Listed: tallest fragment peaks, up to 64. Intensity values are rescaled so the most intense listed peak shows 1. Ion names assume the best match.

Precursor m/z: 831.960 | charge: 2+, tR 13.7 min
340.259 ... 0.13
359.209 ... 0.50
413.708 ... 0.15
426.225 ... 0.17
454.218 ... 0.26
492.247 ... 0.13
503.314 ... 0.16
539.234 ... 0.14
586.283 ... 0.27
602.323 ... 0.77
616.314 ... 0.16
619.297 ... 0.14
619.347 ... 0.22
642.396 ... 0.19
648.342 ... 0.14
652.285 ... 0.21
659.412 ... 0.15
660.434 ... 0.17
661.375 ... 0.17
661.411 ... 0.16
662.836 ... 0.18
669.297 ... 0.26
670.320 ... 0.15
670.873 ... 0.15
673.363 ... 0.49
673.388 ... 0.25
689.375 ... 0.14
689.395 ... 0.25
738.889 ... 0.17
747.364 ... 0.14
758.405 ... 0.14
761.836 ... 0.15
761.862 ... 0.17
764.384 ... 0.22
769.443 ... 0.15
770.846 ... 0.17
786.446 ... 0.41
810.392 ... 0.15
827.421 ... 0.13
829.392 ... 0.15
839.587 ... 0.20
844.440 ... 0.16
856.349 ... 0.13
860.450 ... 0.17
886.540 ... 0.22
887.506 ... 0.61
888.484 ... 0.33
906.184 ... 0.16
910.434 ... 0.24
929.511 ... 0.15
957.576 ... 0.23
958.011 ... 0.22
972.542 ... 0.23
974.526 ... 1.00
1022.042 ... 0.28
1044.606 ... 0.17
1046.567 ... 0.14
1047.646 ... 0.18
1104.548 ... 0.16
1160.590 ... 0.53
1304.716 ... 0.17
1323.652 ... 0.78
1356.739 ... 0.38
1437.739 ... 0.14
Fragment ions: y3 +PSR at 359.209; y6 +SGV at 602.323; y7 +A at 673.363; y8 +L at 786.446; y9 +T at 887.506; y10 +S at 974.526; y12 +DA at 1160.590; y13 +Y at 1323.652; b3 +LLI at 340.259; b4 +Y at 503.314; b6 +DA at 689.395; b13 at 1304.716; b7-H2O at 758.405; b9-H2O at 972.542
Possible peptides:
  LLIYDASTLASGVPSR - 99%
Modified residues: none; Calculated monoisotopic mass: 1661.8988 Da; Explained intensity: 40%; Bonds covered: 8 of 15; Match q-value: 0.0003; Residues whose order the peaks leave open: D5-A6, S11-V13, P14-R16

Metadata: Digestion enzyme: trypsin.